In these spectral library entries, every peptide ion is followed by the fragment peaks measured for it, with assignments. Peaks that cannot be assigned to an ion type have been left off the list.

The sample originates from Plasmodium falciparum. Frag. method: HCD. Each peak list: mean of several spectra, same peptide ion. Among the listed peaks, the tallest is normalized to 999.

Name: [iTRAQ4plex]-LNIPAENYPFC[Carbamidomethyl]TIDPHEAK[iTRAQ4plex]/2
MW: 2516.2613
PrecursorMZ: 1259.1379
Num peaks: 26
110.071 267 immonium H
136.076 35 immonium Y
145.108 120 tag ion
230.198 48 a1
235.119 174 int. PH
258.193 102 b1
291.215 255 y1
298.139 45 int. PAE
362.252 280 y2
364.161 49 int. PHE
372.236 644 b2
405.159 39 int. PFC[Carbamidomethyl]
412.183 72 int. PAEN
435.198 42 int. PHEA
457.326 361 a3
473.284 89 y3-18
485.320 417 b3
491.295 199 y3
575.245 63 int. PAENY
628.354 146 y4
707.396 65 y5-18
725.406 999 y5
734.318 86 int. PFC[Carbamidomethyl]TID
840.434 40 y6
896.496 37 b7
1458.717 48 y11
Reliability: very strong, 99%

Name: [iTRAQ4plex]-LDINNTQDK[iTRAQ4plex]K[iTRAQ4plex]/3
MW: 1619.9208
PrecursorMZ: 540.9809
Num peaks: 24
145.109 572 tag ion
201.124 146 int. DI-28
229.119 135 int. DI
230.198 105 a1
258.194 127 b1
282.210 999 y2(2+)
291.216 854 y1
373.221 603 b2
454.277 193 y5(2+)
486.306 197 b3
511.300 148 y6(2+)
534.978 204 parent-18(3+)
535.308 556 parent-17(3+)
559.808 115 y7-17(2+)
563.413 526 y2
568.322 355 y7(2+)
600.350 254 b4
616.352 108 y8-17(2+)
624.864 318 y8(2+)
673.864 102 y9-17(2+)
678.440 170 y3
682.378 336 y9(2+)
714.394 142 b5
1058.528 107 b8
Reliability: very strong, 99%

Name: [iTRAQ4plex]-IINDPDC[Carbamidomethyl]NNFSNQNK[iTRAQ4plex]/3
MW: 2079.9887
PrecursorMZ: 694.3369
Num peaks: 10
145.107 133 tag ion
291.215 371 y1
371.277 140 b2
405.257 503 y2
485.316 151 b3
600.346 999 b4
647.351 190 y4
734.389 382 y5
812.425 451 b6
881.462 245 y6
Reliability: very strong, 99%